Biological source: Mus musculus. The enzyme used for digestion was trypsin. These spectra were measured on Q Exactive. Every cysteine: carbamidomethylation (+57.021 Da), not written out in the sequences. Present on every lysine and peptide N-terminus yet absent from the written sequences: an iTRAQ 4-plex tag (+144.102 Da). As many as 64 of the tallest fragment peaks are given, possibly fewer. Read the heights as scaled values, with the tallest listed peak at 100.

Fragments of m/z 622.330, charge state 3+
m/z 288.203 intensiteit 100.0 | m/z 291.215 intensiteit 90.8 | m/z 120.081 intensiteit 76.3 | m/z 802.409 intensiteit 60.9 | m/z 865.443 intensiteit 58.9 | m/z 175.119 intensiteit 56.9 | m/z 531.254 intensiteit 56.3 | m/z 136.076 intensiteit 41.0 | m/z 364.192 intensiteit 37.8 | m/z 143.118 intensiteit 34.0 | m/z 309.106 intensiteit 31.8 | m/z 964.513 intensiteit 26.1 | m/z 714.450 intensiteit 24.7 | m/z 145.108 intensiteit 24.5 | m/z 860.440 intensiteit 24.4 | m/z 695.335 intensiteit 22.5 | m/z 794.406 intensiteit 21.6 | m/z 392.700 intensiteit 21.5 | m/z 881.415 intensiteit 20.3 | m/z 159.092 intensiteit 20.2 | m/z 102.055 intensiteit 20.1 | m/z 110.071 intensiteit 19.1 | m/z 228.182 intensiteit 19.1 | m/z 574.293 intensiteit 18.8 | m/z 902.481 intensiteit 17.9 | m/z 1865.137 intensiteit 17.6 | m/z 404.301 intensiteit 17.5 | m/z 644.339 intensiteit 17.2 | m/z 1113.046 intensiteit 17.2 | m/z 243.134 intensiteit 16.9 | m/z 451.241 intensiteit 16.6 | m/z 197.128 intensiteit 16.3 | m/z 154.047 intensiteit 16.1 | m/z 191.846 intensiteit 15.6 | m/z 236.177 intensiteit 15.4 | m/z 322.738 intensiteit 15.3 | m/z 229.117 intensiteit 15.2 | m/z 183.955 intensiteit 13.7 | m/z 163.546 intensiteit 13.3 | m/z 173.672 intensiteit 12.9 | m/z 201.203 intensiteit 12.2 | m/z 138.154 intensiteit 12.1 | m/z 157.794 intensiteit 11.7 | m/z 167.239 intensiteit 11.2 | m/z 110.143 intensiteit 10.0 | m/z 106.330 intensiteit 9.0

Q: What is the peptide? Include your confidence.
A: SSPDLTGVVAVYEDLR
Conf.: 99%
Alternative assignments: nothing close

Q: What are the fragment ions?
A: 288.203 = y2; 802.409 = b7; 865.443 = y7; 175.119 = y1; 531.254 = b4; 136.076 = imm Y; 964.513 = y8; 145.108 = cleaved tag; 695.335 = y5; 794.406 = y6; 102.055 = imm E; 644.339 = b5

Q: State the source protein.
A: Target of Myb1 membrane trafficking protein (Tom1, O88746), residues 130 to 145.

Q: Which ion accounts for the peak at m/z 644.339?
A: m/z 644.339 is identified as b5, representing the first 5 residues (SSPDL), charge 1+.

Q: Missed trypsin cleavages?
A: No missed sites.